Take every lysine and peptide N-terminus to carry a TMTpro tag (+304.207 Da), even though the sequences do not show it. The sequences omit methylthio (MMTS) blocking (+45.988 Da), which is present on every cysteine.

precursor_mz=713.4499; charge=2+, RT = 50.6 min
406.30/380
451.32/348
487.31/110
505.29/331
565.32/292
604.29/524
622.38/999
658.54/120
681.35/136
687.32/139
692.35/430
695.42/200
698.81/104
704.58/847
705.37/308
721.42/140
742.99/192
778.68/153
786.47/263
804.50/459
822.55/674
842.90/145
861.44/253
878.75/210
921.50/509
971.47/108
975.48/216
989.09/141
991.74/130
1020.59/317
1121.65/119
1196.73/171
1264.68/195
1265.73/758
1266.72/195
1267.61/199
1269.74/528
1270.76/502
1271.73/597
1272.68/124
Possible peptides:
#1 TVVTVGNK	near certain, 99%
Chemical formula: C51[13C]14H114N12[15N]4O18; Matched intensity: 54%; Bond coverage: 7 of 7; From protein: Histone-lysine N-methyltransferase 2A (KMT2A, Q03164); Residues: 2269-2276; Neutral mass: 1424.885 Da; Order taken from the database: none
Assigned peaks:
406.30 b1
451.32 y1
487.31 b2-H2O
505.29 b2
565.32 y2
604.29 b3 or y3-H2O
622.38 y3
687.32 b4-H2O
704.58 precursor-H2O^2+
721.42 y4
786.47 b5-H2O
804.50 b5
822.55 y5
861.44 b6
921.50 y6
975.48 b7
1020.59 y7

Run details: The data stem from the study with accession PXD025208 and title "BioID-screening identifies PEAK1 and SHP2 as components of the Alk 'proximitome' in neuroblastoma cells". The material is from Homo sapiens. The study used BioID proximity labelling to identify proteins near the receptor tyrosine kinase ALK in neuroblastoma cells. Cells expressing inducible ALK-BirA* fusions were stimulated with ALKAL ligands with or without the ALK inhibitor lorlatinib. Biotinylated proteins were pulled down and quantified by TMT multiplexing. Sample conditions: strain: neuroblastoma cell line expressing inducible ALK-BirA*; material: cells; extract: streptavidin pull-down of biotinylated proteins. Cleavage enzyme: trypsin. Instrument used: Orbitrap Fusion Lumos. Fragmentation used: CID. Fragment tolerance: 0.5 m/z.